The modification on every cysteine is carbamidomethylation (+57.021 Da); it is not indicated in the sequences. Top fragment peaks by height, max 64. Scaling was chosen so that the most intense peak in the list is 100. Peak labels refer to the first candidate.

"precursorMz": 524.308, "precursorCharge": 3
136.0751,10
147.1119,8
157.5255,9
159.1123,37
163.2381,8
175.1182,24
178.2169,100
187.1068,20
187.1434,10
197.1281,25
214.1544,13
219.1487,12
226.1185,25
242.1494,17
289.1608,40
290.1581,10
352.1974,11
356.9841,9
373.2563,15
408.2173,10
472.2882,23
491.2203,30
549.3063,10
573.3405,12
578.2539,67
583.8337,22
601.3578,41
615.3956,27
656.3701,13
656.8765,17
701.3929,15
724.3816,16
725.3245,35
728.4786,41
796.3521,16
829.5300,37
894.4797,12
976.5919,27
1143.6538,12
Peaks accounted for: 175.1182 = y1 +R, 373.2563 = y3 +VV, 615.3956 = y4 +K[+114.0429], 728.4786 = y5 +L, 829.5300 = y6 +T, 976.5919 = y7 +F, 601.3578 = y9^2 +PQ, 242.1494 = b2 +QL, 656.3701 = y10-H2O^2, 656.8765 = y10-NH3^2, 352.1974 = b3-H2O, 724.3816 = b6-H2O, 214.1544 = a2
Possible peptides:
1) QLQPQFTLK[+114.0429]VVR - 0.99
PTMs: a diglycine remnant of ubiquitin on K9; Matched intensity: 34%; Bond coverage: 8 of 11; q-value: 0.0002; Protein: Vang-like protein 2 (VANGL2, Q9ULK5); Protein positions: 241-252; Species: Homo sapiens; Observed mass: 1569.902 Da; Order not shown by the fragments: Q1-L2, P4-Q5

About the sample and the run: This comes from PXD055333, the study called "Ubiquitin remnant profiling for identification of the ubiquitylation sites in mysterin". Species: Homo sapiens. Proteins were digested with trypsin. Instrument and fragmentation method: Orbitrap Fusion Lumos, HCD.